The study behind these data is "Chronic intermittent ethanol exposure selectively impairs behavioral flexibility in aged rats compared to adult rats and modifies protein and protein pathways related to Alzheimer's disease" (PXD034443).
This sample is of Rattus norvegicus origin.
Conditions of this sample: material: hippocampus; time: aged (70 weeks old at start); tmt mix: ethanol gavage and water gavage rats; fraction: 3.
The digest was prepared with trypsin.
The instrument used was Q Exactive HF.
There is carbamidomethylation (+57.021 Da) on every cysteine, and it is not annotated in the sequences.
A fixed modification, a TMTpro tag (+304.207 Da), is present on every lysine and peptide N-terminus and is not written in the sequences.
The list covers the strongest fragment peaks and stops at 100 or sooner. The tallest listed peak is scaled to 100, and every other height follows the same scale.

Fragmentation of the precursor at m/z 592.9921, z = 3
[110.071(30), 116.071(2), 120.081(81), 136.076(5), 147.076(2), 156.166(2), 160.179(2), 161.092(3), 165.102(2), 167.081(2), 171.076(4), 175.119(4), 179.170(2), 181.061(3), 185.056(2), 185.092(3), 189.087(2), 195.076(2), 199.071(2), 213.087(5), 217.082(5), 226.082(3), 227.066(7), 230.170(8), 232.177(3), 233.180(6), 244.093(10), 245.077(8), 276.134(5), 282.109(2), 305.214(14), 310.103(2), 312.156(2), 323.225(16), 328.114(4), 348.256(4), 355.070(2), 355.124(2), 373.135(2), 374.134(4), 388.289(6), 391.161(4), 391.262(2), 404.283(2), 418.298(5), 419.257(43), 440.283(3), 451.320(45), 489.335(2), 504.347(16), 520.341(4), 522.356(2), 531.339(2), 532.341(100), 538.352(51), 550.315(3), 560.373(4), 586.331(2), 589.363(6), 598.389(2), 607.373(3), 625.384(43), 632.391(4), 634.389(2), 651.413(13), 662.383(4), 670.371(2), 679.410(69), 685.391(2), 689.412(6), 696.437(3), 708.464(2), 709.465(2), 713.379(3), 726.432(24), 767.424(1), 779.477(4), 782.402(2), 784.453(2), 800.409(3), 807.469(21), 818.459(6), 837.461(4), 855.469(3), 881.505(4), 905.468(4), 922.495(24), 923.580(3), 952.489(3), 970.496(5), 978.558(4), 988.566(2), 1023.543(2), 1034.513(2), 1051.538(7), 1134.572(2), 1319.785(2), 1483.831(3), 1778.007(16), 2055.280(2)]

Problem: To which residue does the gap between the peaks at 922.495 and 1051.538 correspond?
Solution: The gap equals 129.043 and corresponds to glutamate (E), which has a residue mass of 129.043.

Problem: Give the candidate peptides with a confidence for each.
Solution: {"NLFQDETSSK": "firm, 99%"}

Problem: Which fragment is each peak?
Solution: 532.34 (b2) | 120.08 (immonium F) | 679.41 (b3) | 538.35 (y2) | 451.32 (y1) | 625.38 (y3) | 419.26 (b1) | 922.50 (b5) | 726.43 (y4) | 807.47 (b4) | 504.35 (a2) | 305.21 (tag ion) | 651.41 (a3) | 244.09 (int QD) | 245.08 (int DE) | 227.07 (int DE-H2O) | 1051.54 (b6) | 970.50 (y6) | 276.13 (int FQ) | 217.08 (int DE-CO) | 171.08 (int TS-H2O) | 391.16 (int FQD) | 905.47 (b5-NH3) | 520.34 (y2-H2O) | 662.38 (b3-NH3) | 837.46 (y5-H2O) | 779.48 (a4) | 855.47 (y5) | 161.09 (int TS-CO) | 607.37 (y3-H2O) | 952.49 (y6-H2O) | 391.26 (a1) | 355.12 (int QDE-H2O) | 1023.54 (a6) | 373.14 (int QDE) | 189.09 (int TS) | 1134.57 (b7-H2O) | 1034.51 (b6-NH3)

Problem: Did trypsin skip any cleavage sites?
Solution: None present.